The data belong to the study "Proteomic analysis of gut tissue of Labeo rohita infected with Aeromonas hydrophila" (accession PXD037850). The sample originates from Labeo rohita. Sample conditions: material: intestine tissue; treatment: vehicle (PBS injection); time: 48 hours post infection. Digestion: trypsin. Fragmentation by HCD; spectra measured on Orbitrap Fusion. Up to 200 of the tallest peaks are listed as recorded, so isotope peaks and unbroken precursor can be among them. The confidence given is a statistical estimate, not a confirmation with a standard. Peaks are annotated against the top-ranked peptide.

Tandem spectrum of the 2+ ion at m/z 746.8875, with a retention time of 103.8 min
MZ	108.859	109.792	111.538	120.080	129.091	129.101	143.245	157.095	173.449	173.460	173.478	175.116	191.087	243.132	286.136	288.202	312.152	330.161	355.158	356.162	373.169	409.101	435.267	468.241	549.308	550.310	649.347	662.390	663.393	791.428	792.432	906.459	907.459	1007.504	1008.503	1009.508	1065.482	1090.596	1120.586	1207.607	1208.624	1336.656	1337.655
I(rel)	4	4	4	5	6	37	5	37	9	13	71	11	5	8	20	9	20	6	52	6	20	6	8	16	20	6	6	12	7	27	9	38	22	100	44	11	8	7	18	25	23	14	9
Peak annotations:
mz,ion
175.116,y1 +R
288.202,y2 +L
435.267,y3 +F
549.308,y4 +N
662.390,y5 +I
791.428,y6 +E
906.459,y7 +D
1007.504,y8 +T
1120.586,y9 +L
1207.607,y10 +S
1336.656,y11 +E
157.095,b1 +(carb)-L
286.136,b2 +E
373.169,b3 +S
355.158,b3-H2O
468.241,b4-H2O
129.101,a1
243.132,internal EI
312.152,internal ESL-H2O
330.161,internal ESL
120.080,F immonium
356.162,b3-H2O+i
550.310,y4+i
663.393,y5+i
792.432,y6+i
907.459,y7+i
1008.503,y8+i
1009.508,y8+2i
1337.655,y11+i
Ranked matches:
1) (carb)-LESLTDEINFLR: highly likely, 90%
Modified residues: carbamylation on the N-terminus; Chemical formula: C65H105N17O23; Monoisotopic mass: 1491.7569 Da; Precursor mass error: +2.4 ppm; Intensity explained: 79%; Order taken from the database: none